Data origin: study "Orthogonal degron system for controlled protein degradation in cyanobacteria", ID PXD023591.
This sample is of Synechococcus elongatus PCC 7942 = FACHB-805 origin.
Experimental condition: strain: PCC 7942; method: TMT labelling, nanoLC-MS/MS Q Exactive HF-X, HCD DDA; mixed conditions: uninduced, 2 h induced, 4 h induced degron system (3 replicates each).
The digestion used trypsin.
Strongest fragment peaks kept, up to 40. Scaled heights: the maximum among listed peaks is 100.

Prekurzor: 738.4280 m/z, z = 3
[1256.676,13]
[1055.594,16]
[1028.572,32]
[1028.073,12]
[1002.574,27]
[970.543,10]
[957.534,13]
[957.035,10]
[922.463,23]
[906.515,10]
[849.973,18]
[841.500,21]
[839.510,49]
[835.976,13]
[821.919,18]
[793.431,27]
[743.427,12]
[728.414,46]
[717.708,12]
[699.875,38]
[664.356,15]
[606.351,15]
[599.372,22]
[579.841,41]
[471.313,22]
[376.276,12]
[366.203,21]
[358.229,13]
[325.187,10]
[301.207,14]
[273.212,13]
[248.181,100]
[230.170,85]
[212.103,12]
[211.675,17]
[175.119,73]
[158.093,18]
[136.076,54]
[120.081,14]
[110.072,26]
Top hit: (tmt)-AGLQELVDRYPNLLAGVR - 99%
Modified residues: a TMT 6/10/11-plex tag on the N-terminus | Molecular formula: C96[13C]4H166N27[15N]O28 | Calculated mass: 2212.2531 Da | Cleavages seen: 14 of 17 | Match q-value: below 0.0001
Labelled peaks:
tag ion 230.170
y1 175.119
imm Y 136.076
y8 839.510
b5 728.414
y10(2+) 579.841
y9 1002.574
b12(2+) 793.431
b4 599.372
b3 471.313
b6 841.500
y1-NH3 158.093
b13(2+) 849.973
b8 1055.594
b9(2+) 606.351
b1 301.207
y17(2+) isotope 957.534
y11-NH3 1256.676
b2 358.229
a1 273.212
y13(2+) 743.427
internal-PN 212.103
b16(2+) 970.543
b14(2+) 906.515
y17(2+) 957.035
internal-PNL 325.187